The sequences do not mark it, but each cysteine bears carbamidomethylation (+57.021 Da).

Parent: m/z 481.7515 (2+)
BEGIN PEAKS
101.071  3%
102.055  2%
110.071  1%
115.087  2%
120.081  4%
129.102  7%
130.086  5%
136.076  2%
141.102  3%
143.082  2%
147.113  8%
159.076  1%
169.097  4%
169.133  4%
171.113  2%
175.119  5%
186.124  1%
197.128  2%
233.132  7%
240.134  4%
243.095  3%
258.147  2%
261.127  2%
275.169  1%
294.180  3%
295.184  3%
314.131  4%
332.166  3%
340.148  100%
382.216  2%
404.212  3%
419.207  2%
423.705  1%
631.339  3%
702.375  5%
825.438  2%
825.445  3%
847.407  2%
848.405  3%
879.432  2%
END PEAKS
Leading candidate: M(+15.99)LAVEQQK - 99%
Modified residues: oxidation on M1
Formula: C40H71N11O14S
Calculated mass: 961.4903 Da
Precursor mass error: -1.9 ppm
Explained intensity: 23%
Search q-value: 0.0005
Taxon: Danio rerio
Stretches of unproven order: M1-L2, V4-Q6
Annotated peaks: y1 +K 147.11 | y2 +Q 275.17 | y5 +VEQ 631.34 | y6 +A 702.38 | b2 +M(+15.99)L 261.13 | b3 +A 332.17 | y1-H2O 129.10 | y1-NH3 130.09 | y2-NH3 258.15 | b2-CH4SO 197.13 | a2 233.13 | immonium Q 101.07 | immonium E 102.06

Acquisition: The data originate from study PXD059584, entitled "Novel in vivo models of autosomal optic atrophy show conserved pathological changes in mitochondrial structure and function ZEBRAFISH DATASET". Source organism: Danio rerio. Conditions of this sample: material: larval heads. The proteins had been digested by trypsin. Spectra from Q Exactive. The peak lists were processed by MaxQuant, which moves fragments of known charge to their 1+ m/z.